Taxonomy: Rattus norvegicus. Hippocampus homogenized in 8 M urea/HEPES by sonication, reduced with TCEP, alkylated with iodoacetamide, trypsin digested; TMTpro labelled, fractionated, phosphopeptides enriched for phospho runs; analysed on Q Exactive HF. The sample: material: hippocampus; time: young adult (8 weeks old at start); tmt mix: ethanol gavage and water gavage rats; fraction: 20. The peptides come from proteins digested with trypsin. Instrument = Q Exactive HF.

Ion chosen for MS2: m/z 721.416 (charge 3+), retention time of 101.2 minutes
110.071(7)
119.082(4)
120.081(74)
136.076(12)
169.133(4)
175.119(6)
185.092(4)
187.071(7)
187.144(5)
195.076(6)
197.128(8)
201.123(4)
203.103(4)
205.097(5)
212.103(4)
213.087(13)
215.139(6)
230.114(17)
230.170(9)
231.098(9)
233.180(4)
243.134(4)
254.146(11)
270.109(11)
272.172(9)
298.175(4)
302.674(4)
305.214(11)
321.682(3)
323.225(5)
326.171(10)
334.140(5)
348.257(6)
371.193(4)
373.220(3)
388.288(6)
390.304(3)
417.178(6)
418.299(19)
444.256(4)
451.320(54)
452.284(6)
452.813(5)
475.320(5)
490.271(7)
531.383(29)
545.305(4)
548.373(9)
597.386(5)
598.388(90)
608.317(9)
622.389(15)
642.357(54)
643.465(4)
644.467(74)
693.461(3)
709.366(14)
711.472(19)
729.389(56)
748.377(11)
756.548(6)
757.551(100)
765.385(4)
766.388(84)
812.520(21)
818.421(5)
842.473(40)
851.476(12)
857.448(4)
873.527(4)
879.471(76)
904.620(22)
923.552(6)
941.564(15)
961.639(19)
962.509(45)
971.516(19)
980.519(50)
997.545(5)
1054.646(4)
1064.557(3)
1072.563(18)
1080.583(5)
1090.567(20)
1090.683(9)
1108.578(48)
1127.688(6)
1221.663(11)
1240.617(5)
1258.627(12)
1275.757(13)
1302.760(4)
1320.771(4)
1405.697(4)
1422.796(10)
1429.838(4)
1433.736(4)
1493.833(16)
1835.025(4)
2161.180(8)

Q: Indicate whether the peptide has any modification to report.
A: Yes, this peptide carries a TMTpro tag on the N-terminus.

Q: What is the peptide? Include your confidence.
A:
- [TMTpro]-ILLLFGETELSPTATPR 0.99

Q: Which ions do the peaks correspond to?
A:
757.551,b4
120.081,imm F
644.467,b3
729.389,y7
642.357,y6
842.473,y8
531.383,b2
904.620,b5
971.516,y9
961.639,b6
418.299,b1
1072.563,y10
1258.627,y12
305.214,whole tag
1090.683,b7
272.172,y2
175.119,y1
334.140,int(FGE)
1240.617,y12-H2O
1302.760,b9-H2O
1405.697,y13
545.305,y5
1320.771,b9
298.175,int(LSP)
444.256,y4
371.193,int(PTAT)
373.220,y3
321.682,y6++
390.304,a1

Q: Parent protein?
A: NFATC2-interacting protein (Nfatc2ip, Q6AYG7), residues 299 to 315.